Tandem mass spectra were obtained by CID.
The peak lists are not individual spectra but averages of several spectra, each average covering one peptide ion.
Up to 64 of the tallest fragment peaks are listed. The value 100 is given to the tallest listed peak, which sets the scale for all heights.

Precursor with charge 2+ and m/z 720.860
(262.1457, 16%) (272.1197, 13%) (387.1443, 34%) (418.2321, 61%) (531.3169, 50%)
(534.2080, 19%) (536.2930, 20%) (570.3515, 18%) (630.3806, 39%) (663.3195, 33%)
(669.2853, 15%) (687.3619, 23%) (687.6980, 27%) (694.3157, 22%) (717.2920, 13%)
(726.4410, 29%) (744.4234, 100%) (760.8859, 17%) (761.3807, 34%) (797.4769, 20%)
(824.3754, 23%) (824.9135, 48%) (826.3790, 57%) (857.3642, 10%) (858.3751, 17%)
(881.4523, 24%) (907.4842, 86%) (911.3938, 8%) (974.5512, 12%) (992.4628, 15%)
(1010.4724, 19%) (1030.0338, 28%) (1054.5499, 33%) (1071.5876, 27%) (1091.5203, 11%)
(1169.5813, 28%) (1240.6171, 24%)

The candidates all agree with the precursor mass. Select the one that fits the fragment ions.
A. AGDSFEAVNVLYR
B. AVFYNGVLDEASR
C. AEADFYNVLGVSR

C (AEADFYNVLGVSR). Matching b and y ions: 0 for A, 1 for B and 12 for C.

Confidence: 99%
Interpreted peaks: y2 (262.1457) | b3 (272.1197) | b4 (387.1443) | y4 (418.2321) | y5 (531.3169) | b5 (534.2080) | y6 (630.3806) | y7 (744.4234) | y8 (907.4842) | y9 (1054.5499) | y10 (1169.5813) | y11 (1240.6171)